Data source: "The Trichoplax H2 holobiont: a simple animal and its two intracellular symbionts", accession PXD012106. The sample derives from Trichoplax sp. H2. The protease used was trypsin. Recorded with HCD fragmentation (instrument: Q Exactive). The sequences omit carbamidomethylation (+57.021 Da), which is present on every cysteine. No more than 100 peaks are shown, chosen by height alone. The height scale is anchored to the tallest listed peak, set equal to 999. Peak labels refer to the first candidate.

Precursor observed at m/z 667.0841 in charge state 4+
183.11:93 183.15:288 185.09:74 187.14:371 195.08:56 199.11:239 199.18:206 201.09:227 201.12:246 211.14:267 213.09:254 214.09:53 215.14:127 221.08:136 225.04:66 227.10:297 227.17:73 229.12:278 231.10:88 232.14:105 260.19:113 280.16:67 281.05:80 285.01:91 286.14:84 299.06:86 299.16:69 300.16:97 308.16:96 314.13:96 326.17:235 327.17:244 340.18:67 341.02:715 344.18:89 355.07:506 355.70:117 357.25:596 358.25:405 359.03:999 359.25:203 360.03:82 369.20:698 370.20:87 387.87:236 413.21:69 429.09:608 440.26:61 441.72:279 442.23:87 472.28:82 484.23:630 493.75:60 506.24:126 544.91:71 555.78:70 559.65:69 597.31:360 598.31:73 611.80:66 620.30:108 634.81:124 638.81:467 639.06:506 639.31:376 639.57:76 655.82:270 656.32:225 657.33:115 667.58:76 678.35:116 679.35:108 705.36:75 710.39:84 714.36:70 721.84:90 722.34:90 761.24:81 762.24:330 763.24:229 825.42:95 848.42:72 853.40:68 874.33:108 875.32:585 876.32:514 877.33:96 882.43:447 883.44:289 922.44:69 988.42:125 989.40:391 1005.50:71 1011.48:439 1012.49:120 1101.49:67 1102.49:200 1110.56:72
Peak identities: 232.14 = y2; 369.20 = y3; 484.23 = y4; 597.31 = y5; 299.16 = y5^2; 710.39 = y6; 355.70 = y6^2; 825.42 = y7; 413.21 = y7^2; 882.43 = y8; 441.72 = y8^2; 1011.48 = y9; 506.24 = y9^2; 1110.56 = y10; 555.78 = y10^2; 620.30 = y11^2; 655.82 = y12^2; 705.36 = y13^2; 638.81 = y24^4; 211.14 = b2; 340.18 = b3; 678.35 = b13^2; 611.80 = y11-NH3^2; 183.15 = a2; 286.14 = internal-GVE; 300.16 = internal-EVA; 314.13 = internal-PES; 370.20 = y3 isotope; 442.23 = y8^2 isotope; 598.31 = y5 isotope; 639.06 = y24^4 isotope; 639.31 = y24^4 2nd isotope; 639.57 = y24^4 3rd isotope; 656.32 = y12^2 isotope; 883.44 = y8 isotope; 1012.49 = y9 isotope
Putative IDs: {"LPESMVDKAGVEVAEVEGDLIDHGR": 0.99}
PTMs: none
Molecular formula: C113H185N31O41S
Monoisotopic mass: 2664.3065 Da
Explained intensity: 38%
Bond coverage: 15 of 24
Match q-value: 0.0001
Source protein: Mitochondrial proton/calcium exchanger protein (TRIADDRAFT_60795, B3S8Z2)
Protein positions: 483-507
Observed mass: 2664.307 Da